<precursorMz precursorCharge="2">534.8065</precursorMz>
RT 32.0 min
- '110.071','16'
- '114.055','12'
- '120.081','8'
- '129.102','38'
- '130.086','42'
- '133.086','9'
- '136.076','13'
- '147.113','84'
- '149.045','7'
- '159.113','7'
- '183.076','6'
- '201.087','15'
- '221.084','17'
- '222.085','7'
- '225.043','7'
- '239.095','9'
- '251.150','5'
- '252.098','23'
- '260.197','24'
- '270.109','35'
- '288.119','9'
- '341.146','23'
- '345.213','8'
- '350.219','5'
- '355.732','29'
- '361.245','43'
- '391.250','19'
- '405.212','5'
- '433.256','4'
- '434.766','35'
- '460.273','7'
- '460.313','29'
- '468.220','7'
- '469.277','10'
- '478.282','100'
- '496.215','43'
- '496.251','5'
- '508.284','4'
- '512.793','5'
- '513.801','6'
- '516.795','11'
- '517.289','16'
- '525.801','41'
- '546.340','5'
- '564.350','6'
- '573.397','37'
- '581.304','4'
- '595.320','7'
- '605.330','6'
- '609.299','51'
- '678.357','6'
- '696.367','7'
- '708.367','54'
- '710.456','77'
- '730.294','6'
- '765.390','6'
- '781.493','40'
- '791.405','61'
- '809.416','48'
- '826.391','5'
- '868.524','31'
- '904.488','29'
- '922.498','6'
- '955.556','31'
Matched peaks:
  147.113 y1 +K
  260.197 y2 +I
  361.245 y3 +T
  460.313 y4 +V
  573.397 y5 +L
  710.456 y6 +H
  355.732 y6^2
  781.493 y7 +A
  391.250 y7^2
  868.524 y8 +S
  434.766 y8^2
  955.556 y9 +S
  478.282 y9^2
  114.055 b1 +[+42.0106]-A
  201.087 b2 +S
  288.119 b3 +S
  496.215 b5 +AH
  609.299 b6 +L
  708.367 b7 +V
  809.416 b8 +T
  405.212 b8^2
  922.498 b9 +I
  129.102 y1-H2O
  130.086 y1-NH3
  469.277 y9-H2O^2
  183.076 b2-H2O
  270.109 b3-H2O
  341.146 b4-H2O
  791.405 b8-H2O
  904.488 b9-H2O
  468.220 a5
  581.304 a6
  525.801 precursor-H2O^2
  251.150 internal-HL
  350.219 internal-HLV
  110.071 immonium H
Proposed peptide: [+42.0106]-ASSAHLVTIK (99%)
Modified residues: acetylation on the N-terminus; Theoretical neutral mass: 1067.5975 Da; Explained intensity: 83%; Cleavages seen: 9 of 9; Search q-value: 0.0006; Organism: Mus musculus; Precursor neutral mass: 1067.598 Da; Order not fixed by the main ion series: none

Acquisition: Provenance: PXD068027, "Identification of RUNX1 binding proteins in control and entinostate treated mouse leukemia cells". The biological material was derived from Mus musculus. Conditions of this sample: strain: CM+ leukemia cells (Cbfb+/56M, Mx1-Cre+), mixed C57BL/6;129S background; material: leukemia cells, nuclear lysate; health: acute myeloid leukemia; treatment: vehicle (DMSO); time: 24 h; extract: anti-RUNX1 immunoprecipitation. Protein digestion was performed with trypsin. MS/MS on Orbitrap Fusion Lumos, fragmentation by HCD.